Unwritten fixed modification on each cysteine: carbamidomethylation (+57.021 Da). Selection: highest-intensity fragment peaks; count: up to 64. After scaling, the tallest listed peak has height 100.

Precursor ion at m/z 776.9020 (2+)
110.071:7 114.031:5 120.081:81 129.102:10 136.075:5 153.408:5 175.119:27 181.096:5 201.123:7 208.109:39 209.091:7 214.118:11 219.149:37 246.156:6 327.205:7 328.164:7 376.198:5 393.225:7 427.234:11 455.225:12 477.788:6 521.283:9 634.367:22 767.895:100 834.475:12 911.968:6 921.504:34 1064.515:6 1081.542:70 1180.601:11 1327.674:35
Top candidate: QPFVCSSLLQFAR
P(correct): 99%
Modifications: only the fixed ones | Calculated mass: 1551.7868 Da | Precursor error: +1.7 ppm | Bond coverage: 10 of 12 | Species: Homo sapiens | Neutral mass: 1551.789 Da | Stretches of unproven order: Q1-P2, S7-L8
Assignments: 175.119 = y1; 246.156 = y2; 393.225 = y3; 521.283 = y4; 634.367 = y5; 834.475 = y7; 921.504 = y8; 1081.542 = y9; 1180.601 = y10; 1327.674 = y11; 376.198 = y3-NH3; 1064.515 = y9-NH3; 208.109 = b2-H2O; 209.091 = b2-NH3; 455.225 = b4-NH3; 767.895 = precursor-H2O²⁺; 201.123 = internal-SL; 120.081 = Imm-F

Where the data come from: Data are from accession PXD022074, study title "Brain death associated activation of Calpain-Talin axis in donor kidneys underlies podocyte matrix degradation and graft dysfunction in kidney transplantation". The biological material was derived from Homo sapiens. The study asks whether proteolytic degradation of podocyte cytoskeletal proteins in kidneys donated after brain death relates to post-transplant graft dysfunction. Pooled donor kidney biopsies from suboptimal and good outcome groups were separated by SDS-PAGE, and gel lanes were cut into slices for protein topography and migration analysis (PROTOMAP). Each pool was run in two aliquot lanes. Sample details: run type: fraction series; material: kidney cortex biopsy, pooled; fraction: gel slice 09. enzyme=trypsin. MS instrument: Q Exactive HF.